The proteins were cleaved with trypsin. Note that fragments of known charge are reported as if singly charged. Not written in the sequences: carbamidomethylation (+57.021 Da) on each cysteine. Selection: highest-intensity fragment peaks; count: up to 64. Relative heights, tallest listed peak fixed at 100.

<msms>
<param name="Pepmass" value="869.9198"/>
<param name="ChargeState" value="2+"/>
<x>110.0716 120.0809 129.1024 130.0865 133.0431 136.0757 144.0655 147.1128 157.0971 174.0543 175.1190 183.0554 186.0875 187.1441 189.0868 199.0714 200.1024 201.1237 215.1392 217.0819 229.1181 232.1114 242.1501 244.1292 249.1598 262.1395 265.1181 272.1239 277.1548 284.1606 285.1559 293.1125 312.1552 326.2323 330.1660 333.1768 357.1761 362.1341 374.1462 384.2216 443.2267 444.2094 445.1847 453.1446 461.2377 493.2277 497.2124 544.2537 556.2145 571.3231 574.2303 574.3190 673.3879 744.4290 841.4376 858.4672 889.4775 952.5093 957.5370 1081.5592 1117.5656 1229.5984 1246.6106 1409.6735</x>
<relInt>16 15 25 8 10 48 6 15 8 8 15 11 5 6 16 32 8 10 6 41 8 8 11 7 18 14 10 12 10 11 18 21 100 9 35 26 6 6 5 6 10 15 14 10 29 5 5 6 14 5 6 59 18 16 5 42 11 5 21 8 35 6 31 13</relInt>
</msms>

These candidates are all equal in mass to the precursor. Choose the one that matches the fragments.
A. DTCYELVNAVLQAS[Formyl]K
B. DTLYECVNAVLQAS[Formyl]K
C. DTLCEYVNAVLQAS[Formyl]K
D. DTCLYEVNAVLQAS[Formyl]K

(B)

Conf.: fairly confident, 90%
Annotation: 312.1552 = b3-H2O; 574.3190 = y5; 136.0757 = Y immonium; 858.4672 = y8; 217.0819 = b2; 1117.5656 = y10; 330.1660 = b3; 199.0714 = b2-H2O; 1246.6106 = y11; 461.2377 = y4; 333.1768 = y3; 129.1024 = y1-H2O; 293.1125 = internal YE; 957.5370 = y9; 673.3879 = y6; 285.1559 = internal VNA; 249.1598 = internal LY-CO; 189.0868 = a2; 744.4290 = y7; 444.2094 = y4-NH3; 147.1128 = y1; 445.1847 = internal CVNA; 262.1395 = y2; 1409.6735 = y12; 242.1501 = internal LQ; 265.1181 = internal YE-CO; 453.1446 = internal YEC; 133.0431 = C(cam) immonium; 277.1548 = internal LY; 443.2267 = y4-H2O; 200.1024 = internal QA; 130.0865 = y1-NH3; 244.1292 = y2-H2O; 384.2216 = internal VNAV; 187.1441 = internal TL-CO; 215.1392 = internal TL; 841.4376 = y8-NH3; 186.0875 = internal NA; 374.1462 = internal CVN; 493.2277 = b4